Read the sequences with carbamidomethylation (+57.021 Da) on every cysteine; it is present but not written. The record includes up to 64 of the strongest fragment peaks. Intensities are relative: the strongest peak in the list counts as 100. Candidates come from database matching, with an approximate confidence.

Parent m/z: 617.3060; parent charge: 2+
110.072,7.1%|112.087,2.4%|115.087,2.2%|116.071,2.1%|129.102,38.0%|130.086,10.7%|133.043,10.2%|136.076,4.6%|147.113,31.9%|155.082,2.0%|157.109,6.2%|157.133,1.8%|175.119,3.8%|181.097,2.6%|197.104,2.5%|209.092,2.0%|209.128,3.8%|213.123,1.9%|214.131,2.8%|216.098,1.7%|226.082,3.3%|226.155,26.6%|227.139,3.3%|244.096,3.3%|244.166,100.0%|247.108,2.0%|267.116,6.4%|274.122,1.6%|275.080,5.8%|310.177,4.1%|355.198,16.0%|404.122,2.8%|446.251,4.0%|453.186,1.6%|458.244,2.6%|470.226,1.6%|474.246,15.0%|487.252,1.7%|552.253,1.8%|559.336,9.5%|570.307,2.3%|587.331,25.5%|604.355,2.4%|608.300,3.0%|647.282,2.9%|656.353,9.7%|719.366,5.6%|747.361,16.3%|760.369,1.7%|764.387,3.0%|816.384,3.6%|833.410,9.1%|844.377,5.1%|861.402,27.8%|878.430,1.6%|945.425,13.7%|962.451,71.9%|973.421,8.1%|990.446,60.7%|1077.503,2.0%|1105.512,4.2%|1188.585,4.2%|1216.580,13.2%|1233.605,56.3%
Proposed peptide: RGPYLCNEPK (very strong)
PTMs: only the fixed ones | Chemical formula: C53H84N16O16S | Monoisotopic mass: 1232.5972 Da | Precursor neutral mass: 1232.597 Da | Residues whose order the peaks leave open: P3-Y4
Identified fragments: 244.17 (y2); 962.45 (a8); 990.45 (b8); 1233.61 (prec); 129.10 (y1-H2O); 147.11 (y1); 861.40 (b7); 226.16 (y2-H2O); 587.33 (b5); 747.36 (b6); 355.20 (y3-H2O); 474.25 (b4); 130.09 (y1-NH3); 133.04 (imm(C(cam))); 559.34 (a5); 833.41 (a7); 973.42 (b8-NH3); 275.08 (int(CN)); 719.37 (a6); 844.38 (b7-NH3); 136.08 (imm(Y)); 446.25 (a4); 227.14 (y2-NH3); 608.30 (prec-H2O^2); 647.28 (y5); 404.12 (int(CNE)); 214.13 (b2); 197.10 (b2-NH3); 112.09 (imm(R-NH3)); 570.31 (b5-NH3); 1077.50 (y9); 155.08 (int(GP)); 487.25 (y4); 760.37 (y6); 274.12 (int(LC)); 470.23 (y4-NH3)

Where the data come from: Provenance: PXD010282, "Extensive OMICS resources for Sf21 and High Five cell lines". Species listed for the study: Spodoptera frugiperda and Trichoplusia ni. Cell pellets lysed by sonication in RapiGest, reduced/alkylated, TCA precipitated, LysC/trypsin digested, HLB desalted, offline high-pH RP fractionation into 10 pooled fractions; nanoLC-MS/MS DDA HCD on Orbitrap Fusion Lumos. Sample details: strain: Sf21; material: cells; extract: tryptic peptides, high pH reversed-phase prefractionated; method: MaxQuant Andromeda peak list, HCD FTMS. The digesting enzyme was trypsin. Charge deconvolution was applied to those fragments whose charge was readable.